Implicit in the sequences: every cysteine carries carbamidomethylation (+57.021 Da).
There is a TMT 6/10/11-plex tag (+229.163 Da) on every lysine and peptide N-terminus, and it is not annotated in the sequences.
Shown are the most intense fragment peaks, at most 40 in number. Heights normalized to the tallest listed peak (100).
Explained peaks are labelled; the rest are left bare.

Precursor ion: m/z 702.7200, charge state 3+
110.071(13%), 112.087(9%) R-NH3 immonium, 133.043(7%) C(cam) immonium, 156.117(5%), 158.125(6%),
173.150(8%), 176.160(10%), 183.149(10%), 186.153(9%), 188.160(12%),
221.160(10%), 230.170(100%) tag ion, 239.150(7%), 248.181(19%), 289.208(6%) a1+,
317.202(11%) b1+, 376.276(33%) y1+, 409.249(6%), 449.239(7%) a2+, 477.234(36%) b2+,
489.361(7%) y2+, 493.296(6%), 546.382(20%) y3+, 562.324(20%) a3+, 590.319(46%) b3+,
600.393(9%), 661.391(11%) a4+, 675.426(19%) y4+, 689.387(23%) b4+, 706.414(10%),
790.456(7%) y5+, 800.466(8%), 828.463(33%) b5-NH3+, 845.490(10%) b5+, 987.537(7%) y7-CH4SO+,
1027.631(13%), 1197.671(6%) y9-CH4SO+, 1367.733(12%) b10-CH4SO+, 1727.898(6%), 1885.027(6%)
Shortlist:
1) SCLVRPLM[Oxidation]NDEGLK | confident, 99%
Modifications: oxidation on M8; Elemental formula: C84[13C]8H158N22[15N]2O27S2; Monoisotopic mass: 2105.1379 Da; Precursor mass error: +0.1 ppm; Bond coverage: 10 of 13; Source protein: Aldehyde dehydrogenase, dimeric NADP-preferring (ALDH3A1, P30838); Order not fixed by the main ion series: P6-N9

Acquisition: The biological material was derived from Homo sapiens. Sample details: material: secretome (cell culture supernatant). The proteins had been digested by trypsin. Data acquired on Q Exactive.